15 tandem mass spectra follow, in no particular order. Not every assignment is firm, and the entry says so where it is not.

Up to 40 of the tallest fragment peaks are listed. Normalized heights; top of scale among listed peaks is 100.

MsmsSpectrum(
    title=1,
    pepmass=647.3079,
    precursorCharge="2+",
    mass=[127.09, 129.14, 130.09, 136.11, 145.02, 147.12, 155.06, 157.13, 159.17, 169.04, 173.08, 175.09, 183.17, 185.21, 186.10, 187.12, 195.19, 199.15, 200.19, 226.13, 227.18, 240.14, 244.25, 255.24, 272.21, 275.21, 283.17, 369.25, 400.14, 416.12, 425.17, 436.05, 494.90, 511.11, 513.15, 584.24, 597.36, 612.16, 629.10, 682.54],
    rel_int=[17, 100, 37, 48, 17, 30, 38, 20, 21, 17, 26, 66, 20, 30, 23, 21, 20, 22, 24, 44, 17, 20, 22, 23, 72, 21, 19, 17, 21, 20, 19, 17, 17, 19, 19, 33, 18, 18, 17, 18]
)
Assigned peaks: no assignments
Proposed sequence: none found

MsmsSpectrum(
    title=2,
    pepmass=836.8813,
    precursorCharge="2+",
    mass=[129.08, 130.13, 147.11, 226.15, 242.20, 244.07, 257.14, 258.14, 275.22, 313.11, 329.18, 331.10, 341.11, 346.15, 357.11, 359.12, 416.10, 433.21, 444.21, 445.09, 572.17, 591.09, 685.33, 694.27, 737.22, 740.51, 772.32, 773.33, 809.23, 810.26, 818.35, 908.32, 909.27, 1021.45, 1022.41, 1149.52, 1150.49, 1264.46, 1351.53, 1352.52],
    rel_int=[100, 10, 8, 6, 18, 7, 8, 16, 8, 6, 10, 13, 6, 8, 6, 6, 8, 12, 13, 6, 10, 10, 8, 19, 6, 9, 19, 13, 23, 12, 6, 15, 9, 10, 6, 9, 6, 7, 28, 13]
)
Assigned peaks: 129.08 -> y1-H2O; 147.11 -> y1; 242.20 -> b2; 257.14 -> y2-H2O; 258.14 -> y2-NH3; 275.22 -> y2; 329.18 -> y3-NH3; 346.15 -> y3; 416.10 -> y4-NH3; 433.21 -> y4; 591.09 -> y6; 694.27 -> y7; 737.22 -> a7; 809.23 -> y8; 810.26 -> y8 iso1; 908.32 -> y9; 909.27 -> y9 iso1; 1021.45 -> y10; 1022.41 -> y10 iso1; 1149.52 -> y12; 1150.49 -> y12 iso1; 1264.46 -> y13
Proposed sequence: LKS(ph)DGALVDCGTSAQK [99%]

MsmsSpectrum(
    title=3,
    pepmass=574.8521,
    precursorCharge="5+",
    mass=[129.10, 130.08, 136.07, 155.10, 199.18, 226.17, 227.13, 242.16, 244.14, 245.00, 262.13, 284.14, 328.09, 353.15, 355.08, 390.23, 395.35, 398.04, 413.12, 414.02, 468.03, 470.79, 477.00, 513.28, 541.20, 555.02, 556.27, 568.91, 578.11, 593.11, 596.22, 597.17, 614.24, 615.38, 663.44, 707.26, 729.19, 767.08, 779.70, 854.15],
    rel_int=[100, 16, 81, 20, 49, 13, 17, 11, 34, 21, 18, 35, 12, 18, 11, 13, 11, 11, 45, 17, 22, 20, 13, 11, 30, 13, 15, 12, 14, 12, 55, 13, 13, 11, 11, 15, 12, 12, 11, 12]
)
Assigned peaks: no assignments
Proposed sequence: unassigned

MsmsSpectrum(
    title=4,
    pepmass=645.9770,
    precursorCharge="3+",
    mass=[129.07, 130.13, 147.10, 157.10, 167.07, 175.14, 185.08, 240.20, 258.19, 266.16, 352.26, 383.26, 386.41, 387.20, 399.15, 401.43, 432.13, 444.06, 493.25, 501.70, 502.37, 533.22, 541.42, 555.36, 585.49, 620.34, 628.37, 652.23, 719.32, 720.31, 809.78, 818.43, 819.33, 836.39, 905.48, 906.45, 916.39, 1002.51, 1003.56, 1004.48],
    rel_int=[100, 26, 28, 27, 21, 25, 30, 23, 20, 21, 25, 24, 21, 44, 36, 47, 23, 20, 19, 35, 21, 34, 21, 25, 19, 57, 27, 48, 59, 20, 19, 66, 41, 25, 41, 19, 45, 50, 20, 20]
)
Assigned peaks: 129.07 -> b2; 147.10 -> y1; 258.19 -> y2-H2O or y4-H2O^2; 387.20 -> y3-NH3; 399.15 -> b5; 493.25 -> y9-NH3^2 or y9-H2O^2; 501.70 -> y9^2; 533.22 -> y4; 620.34 -> y5; 628.37 -> y12-H3PO4^2; 652.23 -> b8-H3PO4; 719.32 -> y6; 720.31 -> y6 iso1; 818.43 -> y7; 819.33 -> y7 iso1; 836.39 -> b10-H3PO4; 905.48 -> y8; 906.45 -> y8 iso1; 1002.51 -> y9; 1003.56 -> y9 iso1
Proposed sequence: AGGGRPSS(ph)PSPSVVSEKEK [65%] or AGGGRPSSPS(ph)PSVVSEKEK [25%] or AGGGRPS(ph)SPSPSVVSEKEK [5%]

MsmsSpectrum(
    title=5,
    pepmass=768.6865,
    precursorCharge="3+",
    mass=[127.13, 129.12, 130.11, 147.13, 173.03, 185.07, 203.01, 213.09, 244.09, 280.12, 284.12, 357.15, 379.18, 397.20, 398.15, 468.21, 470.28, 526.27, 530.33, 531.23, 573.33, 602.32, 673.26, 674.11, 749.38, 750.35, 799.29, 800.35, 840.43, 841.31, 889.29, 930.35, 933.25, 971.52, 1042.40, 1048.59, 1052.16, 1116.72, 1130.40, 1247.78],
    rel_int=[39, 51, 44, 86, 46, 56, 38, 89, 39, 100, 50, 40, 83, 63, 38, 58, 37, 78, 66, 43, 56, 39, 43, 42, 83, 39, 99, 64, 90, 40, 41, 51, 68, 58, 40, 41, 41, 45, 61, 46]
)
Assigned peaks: 147.13 -> y1; 280.12 -> b3; 379.18 -> b4; 526.27 -> b5; 573.33 -> y10^2; 602.32 -> y5; 673.26 -> b6 or b13-H3PO4^2; 749.38 -> y6; 750.35 -> y6 iso1; 889.29 -> b8; 1048.59 -> y9
Proposed sequence: AAHVFFTDS(ph)CPDALFNELVK [75%] or AAHVFFT(ph)DSCPDALFNELVK [20%]

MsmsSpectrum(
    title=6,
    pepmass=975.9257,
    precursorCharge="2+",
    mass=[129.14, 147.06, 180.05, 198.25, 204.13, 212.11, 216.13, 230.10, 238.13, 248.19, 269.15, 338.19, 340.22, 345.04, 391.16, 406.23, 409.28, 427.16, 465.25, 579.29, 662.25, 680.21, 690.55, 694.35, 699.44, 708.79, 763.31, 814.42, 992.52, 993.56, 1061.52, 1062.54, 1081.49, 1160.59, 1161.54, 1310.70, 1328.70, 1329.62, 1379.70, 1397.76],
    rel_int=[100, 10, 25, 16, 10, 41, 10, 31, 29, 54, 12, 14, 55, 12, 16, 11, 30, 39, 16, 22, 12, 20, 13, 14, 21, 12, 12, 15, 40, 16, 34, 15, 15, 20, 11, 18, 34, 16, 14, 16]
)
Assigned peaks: 129.14 -> b2; 147.06 -> y1; 212.11 -> b3-H2O; 230.10 -> b3; 248.19 -> y2; 340.22 -> b4-H2O; 427.16 -> b5-H3PO4; 579.29 -> y5; 662.25 -> y6-H2O; 680.21 -> y6; 694.35 -> b8-H3PO4; 992.52 -> y9; 993.56 -> y9 iso1; 1061.52 -> y10-H3PO4; 1062.54 -> y10-H3PO4 iso1; 1160.59 -> y11-H3PO4; 1161.54 -> y11-H3PO4 iso1; 1328.70 -> y13-H3PO4; 1329.62 -> y12
Proposed sequence: AGTKS(ph)PAVS(ph)PSKTSEDTK [65%] or AGT(ph)KSPAVS(ph)PSKTSEDTK [30%]

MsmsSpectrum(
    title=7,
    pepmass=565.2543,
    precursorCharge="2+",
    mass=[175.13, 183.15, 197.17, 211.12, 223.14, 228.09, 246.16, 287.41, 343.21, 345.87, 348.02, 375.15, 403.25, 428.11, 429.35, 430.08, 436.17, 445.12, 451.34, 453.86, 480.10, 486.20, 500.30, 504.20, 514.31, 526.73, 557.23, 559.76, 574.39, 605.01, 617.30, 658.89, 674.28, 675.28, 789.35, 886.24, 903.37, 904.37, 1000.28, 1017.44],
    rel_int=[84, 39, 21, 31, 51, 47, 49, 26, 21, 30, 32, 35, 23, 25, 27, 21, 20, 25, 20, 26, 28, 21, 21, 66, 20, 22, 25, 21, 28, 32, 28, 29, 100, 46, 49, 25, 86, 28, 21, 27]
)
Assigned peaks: no assignments
Proposed sequence: no peptide assigned

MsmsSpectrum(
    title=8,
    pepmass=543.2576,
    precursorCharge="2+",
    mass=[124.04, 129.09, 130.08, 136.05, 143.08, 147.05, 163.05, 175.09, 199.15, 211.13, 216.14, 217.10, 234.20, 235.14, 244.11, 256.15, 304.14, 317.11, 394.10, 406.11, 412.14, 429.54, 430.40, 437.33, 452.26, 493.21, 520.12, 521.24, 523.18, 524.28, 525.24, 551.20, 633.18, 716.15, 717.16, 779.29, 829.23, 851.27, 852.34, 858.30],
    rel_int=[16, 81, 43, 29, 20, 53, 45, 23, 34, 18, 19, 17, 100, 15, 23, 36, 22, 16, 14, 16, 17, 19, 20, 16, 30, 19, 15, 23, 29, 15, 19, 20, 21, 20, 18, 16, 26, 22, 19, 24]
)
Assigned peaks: no assignments
Proposed sequence: none found

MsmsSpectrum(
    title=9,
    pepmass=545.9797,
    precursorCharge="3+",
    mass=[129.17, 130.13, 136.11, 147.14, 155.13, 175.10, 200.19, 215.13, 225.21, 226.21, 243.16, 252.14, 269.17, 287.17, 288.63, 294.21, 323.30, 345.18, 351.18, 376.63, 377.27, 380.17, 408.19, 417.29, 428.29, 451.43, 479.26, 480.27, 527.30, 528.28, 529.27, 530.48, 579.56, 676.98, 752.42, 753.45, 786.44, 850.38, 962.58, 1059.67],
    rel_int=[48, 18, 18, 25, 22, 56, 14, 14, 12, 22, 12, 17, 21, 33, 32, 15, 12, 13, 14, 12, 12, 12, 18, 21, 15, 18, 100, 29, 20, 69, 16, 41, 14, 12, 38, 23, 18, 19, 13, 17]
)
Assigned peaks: 129.17 -> y1-H2O; 147.14 -> y1; 288.63 -> b6^2; 345.18 -> y3; 380.17 -> b4; 428.29 -> y4-H3PO4; 479.26 -> b5; 480.27 -> b5 iso1; 527.30 -> y5-H3PO4; 530.48 -> y10-H3PO4^2 or y9^2; 579.56 -> y10^2; 676.98 -> y13-H3PO4^2; 752.42 -> y7-H3PO4; 786.44 -> b8; 850.38 -> y7; 962.58 -> y9-H3PO4; 1059.67 -> y10-H3PO4
Proposed sequence: KGPPVPPLPKVT(ph)PTK [95%]

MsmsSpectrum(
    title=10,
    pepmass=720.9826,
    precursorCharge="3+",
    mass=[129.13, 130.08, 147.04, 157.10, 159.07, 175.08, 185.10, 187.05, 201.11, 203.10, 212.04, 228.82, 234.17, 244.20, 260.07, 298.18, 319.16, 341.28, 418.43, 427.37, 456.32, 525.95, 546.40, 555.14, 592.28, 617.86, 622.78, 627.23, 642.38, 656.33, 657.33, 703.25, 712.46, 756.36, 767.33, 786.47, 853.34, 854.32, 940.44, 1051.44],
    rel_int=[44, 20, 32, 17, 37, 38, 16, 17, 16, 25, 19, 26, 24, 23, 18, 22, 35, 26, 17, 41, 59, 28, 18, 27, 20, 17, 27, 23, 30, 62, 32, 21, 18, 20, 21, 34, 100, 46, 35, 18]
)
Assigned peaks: 157.10 -> y1-H2O; 175.08 -> y1; 185.10 -> b2-H2O; 203.10 -> b2; 228.82 -> y4^2; 244.20 -> y2-H2O; 298.18 -> b3-H2O; 319.16 -> y3; 427.37 -> y8^2; 456.32 -> y4; 525.95 -> y10-H2O^2; 555.14 -> y5; 617.86 -> y12-H2O^2; 627.23 -> y12^2; 642.38 -> y6; 703.25 -> b13^2; 756.36 -> y7; 853.34 -> y8 or b16^2; 940.44 -> y9; 1051.44 -> y10-NH3
Proposed sequence: DSLSTHTS(ph)PSQSPNSVHGSR [55%] or DSLST(ph)HTSPSQSPNSVHGSR [10%] or DSLS(ph)THTSPSQSPNSVHGSR [10%] or DSLSTHT(ph)SPSQSPNSVHGSR [10%]

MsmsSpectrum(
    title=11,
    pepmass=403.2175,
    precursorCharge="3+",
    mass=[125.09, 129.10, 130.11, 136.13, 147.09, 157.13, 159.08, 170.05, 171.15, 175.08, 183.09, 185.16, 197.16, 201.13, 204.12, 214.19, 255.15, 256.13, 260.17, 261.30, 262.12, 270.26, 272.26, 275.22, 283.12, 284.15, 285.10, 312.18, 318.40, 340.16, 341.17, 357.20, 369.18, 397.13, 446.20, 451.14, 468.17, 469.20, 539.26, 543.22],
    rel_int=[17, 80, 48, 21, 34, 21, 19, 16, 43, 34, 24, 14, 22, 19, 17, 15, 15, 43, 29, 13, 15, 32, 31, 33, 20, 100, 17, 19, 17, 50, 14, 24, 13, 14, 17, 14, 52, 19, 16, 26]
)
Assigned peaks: 157.13 -> y1-H2O; 171.15 -> b1; 175.08 -> y1; 255.15 -> b2-NH3 or y2-NH3; 543.22 -> b5
Proposed sequence: (ac)-KTVTAS(ph)LIPR [35%] or (ac)-KTVT(ph)ASLIPR [5%]

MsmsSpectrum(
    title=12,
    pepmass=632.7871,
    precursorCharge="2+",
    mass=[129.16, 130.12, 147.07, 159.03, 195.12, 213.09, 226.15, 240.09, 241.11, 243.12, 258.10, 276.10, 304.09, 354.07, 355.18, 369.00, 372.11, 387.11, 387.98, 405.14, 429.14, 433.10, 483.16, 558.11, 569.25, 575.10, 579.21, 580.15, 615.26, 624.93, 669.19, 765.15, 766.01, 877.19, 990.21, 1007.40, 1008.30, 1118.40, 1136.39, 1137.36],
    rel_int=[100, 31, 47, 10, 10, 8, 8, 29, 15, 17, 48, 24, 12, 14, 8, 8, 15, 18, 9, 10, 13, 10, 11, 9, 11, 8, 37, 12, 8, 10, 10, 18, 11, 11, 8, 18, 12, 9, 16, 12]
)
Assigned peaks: no assignments
Proposed sequence: unidentified

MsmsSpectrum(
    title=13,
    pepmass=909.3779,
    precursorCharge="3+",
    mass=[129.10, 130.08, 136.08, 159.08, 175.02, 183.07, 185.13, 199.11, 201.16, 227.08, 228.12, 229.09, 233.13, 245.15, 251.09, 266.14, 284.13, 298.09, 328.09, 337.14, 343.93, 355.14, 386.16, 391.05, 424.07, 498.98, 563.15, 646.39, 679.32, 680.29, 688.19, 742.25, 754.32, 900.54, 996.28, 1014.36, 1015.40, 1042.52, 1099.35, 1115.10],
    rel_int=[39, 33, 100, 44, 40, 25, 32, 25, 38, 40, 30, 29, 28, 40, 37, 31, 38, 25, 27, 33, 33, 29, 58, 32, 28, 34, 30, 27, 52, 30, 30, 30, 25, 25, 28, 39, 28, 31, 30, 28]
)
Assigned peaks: no assignments
Proposed sequence: no reliable match

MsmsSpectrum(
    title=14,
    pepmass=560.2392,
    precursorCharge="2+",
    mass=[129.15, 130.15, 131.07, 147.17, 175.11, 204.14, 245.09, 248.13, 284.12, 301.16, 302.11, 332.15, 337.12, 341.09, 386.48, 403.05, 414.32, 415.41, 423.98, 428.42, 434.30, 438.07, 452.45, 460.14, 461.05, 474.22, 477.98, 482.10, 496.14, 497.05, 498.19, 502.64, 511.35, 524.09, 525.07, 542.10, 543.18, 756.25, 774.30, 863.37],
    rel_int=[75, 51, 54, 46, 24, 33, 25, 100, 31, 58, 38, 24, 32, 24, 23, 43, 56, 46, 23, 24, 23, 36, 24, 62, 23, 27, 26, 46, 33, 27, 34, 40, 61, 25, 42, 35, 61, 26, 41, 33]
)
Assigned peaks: 129.15 -> y1-H2O; 147.17 -> y1; 248.13 -> y2; 460.14 -> b4; 461.05 -> b4 iso1; 496.14 -> y9^2; 511.35 -> prec-H3PO4^2; 774.30 -> b8-H3PO4
Proposed sequence: KEMAS(ph)ASSTK [45%] or KEMASASS(ph)TK [25%] or KEMASAS(ph)STK [15%]

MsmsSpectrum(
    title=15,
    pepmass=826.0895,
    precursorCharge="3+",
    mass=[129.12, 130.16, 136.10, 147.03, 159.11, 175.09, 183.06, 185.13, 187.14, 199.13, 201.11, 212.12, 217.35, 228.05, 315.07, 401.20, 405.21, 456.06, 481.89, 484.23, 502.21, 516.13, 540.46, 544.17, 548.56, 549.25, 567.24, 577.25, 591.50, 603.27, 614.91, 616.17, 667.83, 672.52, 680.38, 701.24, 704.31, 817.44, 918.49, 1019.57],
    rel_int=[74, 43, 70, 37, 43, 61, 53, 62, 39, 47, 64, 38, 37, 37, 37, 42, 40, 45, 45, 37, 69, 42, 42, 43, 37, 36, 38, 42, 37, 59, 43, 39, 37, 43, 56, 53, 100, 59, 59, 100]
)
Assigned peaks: 147.03 -> y1; 183.06 -> b3^2; 228.05 -> b2; 502.21 -> b4; 603.27 -> b5; 616.17 -> y11^2; 680.38 -> y12^2; 704.31 -> b6; 817.44 -> b7; 918.49 -> b8
Proposed sequence: KVHHTTLTKAETTLSTT(ph)PSQSK [25%] or KVHHTTLTKAETTLSTTPSQS(ph)K [20%] or KVHHTTLTKAETTLSTTPS(ph)QSK [20%] or KVHHTTLTKAETTLST(ph)TPSQSK [15%]

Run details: The sample under study is from Mus musculus. MS instrument: Orbitrap Fusion Lumos. Low-resolution MS/MS; allow 0.5 m/z on fragment masses.